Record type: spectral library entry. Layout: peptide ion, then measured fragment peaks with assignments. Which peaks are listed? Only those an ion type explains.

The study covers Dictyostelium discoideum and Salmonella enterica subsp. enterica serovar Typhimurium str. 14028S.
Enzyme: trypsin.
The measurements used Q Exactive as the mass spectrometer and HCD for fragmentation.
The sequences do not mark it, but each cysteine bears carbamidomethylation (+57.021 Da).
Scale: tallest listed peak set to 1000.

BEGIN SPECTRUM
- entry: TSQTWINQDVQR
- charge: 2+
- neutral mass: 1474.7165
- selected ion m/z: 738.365
Peak m/z	abundance	label
759.371	1000	y6
872.455	900	y7
1058.534	617	y8
1159.581	522	y9
101.071	442	imm. Q
402.244	227	y3
418.190	185	b4
175.118	183	y1
635.320	182	y10-H2O++
517.270	163	y4
645.330	162	y5
299.134	157	b3-H2O
400.181	141	b4-H2O
212.102	140	int QT-H2O
317.145	139	b3
586.259	135	b5-H2O
303.176	133	y2
159.091	126	imm. W
230.113	114	int QT
189.087	109	b2
288.133	105	int TW
742.345	105	y6-NH3
161.091	84	a2
216.097	71	int SQ
729.352	53	prec-H2O++
635.813	52	y10-NH3++
END SPECTRUM
Reliability: 99%

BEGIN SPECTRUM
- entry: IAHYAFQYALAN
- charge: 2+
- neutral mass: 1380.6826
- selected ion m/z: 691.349
Peak m/z	abundance	label
136.075	1000	imm. Y
133.060	969	y1
1065.511	681	b9
204.097	623	y2
831.411	596	b7
994.472	457	b8
187.071	445	y2-NH3
120.081	399	imm. F
185.128	337	b2
497.741	325	b8++
556.287	289	b5
416.210	260	b7++
703.352	248	b6
322.185	198	b3
110.071	189	imm. H
485.247	172	b4
157.133	165	a2
235.107	162	int YA
101.071	121	imm. Q
533.260	110	b9++
END SPECTRUM
Reliability: 99%

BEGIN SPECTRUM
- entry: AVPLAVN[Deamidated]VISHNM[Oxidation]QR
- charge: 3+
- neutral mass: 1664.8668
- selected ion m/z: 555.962
Peak m/z	abundance	label
143.117	1000	a2
110.071	737	imm. H
643.317	688	y11++
788.340	469	y6
499.258	336	y13+++
175.119	334	y1
699.858	320	y12++
171.112	280	b2
611.315	273	y11-CH4SO++
282.180	267	int PLA
724.348	265	y6-CH4SO
748.384	217	y13++
558.263	183	y9++
286.140	181	int AVN[Deamidated]
901.430	178	y7
607.798	178	y10++
394.675	171	y6++
564.254	168	y4
END SPECTRUM
Reliability: 95%

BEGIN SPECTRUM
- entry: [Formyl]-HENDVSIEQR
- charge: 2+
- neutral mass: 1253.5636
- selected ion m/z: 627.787
Peak m/z	abundance	label
110.071	1000	imm. H
166.061	885	b1
618.782	697	prec-H2O++
295.102	542	b2
731.401	449	y6
960.459	426	y8
524.171	418	b4
303.176	405	y2
175.119	361	y1
267.107	338	a2
632.333	209	y5
846.425	134	y7
138.066	120	a1
END SPECTRUM
Reliability: 85%